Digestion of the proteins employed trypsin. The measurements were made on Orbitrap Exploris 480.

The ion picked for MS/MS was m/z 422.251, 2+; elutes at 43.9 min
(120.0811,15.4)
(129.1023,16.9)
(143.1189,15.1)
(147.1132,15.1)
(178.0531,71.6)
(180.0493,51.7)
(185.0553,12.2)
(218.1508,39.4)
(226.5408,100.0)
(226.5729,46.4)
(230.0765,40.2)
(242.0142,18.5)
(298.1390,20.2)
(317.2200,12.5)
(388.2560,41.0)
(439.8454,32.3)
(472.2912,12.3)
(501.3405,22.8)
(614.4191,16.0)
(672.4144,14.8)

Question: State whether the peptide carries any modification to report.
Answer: None to report.

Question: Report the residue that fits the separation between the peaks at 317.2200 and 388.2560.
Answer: Spacing 71.0360 -> alanine (A), residue mass 71.0371.

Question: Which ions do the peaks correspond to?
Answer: 129.1023: y1-H2O+; 147.1132: y1+; 218.1508: y2+; 230.0765: b2+; 317.2200: y3+; 388.2560: y4+; 501.3405: y5+; 614.4191: y6+

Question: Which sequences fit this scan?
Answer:
* DNILAVAK: 0.99